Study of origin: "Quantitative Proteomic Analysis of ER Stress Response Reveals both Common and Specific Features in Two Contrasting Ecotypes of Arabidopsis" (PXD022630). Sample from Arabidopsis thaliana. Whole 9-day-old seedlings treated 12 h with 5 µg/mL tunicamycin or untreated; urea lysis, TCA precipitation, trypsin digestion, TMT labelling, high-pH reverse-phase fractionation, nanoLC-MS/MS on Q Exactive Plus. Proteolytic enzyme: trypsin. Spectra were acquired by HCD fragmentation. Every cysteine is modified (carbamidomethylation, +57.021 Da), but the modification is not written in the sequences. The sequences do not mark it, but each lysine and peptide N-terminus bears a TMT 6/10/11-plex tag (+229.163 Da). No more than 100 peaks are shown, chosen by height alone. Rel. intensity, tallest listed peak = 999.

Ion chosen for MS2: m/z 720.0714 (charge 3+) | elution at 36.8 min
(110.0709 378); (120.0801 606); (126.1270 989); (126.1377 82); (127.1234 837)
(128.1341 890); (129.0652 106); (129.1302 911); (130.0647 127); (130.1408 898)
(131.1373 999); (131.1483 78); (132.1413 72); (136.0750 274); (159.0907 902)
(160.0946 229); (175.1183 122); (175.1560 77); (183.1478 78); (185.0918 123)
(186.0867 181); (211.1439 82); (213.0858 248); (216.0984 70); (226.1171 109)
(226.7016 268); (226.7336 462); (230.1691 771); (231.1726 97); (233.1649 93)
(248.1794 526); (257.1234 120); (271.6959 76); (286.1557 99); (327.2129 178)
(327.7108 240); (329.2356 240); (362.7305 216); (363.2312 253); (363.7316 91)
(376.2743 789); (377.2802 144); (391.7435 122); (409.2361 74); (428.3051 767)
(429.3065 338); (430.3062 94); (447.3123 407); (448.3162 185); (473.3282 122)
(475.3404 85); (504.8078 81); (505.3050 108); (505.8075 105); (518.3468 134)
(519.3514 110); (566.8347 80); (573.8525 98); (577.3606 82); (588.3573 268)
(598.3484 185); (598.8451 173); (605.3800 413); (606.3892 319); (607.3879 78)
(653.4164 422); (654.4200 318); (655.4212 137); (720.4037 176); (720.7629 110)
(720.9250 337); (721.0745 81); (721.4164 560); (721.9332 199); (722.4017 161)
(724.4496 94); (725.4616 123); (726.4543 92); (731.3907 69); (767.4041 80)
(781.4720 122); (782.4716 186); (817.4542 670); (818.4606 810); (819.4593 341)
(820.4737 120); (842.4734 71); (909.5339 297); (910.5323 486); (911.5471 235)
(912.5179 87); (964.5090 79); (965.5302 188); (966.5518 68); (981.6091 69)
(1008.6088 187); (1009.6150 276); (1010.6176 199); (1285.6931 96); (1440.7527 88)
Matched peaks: 376.27 y1 +K, 447.31 y2 +A, 518.35 y3 +A, 605.38 y4 +S, 817.45 y6 +PD, 409.24 y6 2+, 964.51 y7 +F, 329.24 b1 +V, 428.31 b2 +V, 653.42 b4 +PQ, 724.45 b5 +A, 781.47 b6 +G, 909.53 b7 +Q, 1008.61 b8 +V, 429.31 y2-H2O, 588.36 y4-NH3, 257.12 int(QAG), 120.08 imm F, 159.09 imm W, 230.17 whole tag, 126.13 reporter, 127.12 reporter, 128.13 reporter, 129.13 reporter, 130.14 reporter, 131.14 reporter, 131.15 reporter, 132.14 reporter isotope, 160.09 imm W isotope, 231.17 whole tag isotope, 377.28 y1 isotope, 430.31 y2-H2O isotope, 448.32 y2 isotope, 606.39 y4 isotope, 607.39 y4 2nd isotope, 654.42 b4 isotope, 655.42 b4 2nd isotope
Leading candidate: VVPQAGQVWFPDSAAK
Chance of being right: 99%
Runners-up: none
Chemical formula: C95[13C]8H158N22[15N]2O26; Calculated monoisotopic mass: 2157.1988 Da; Share of listed intensity explained: 57%; Backbone bonds with an ion: 13 of 15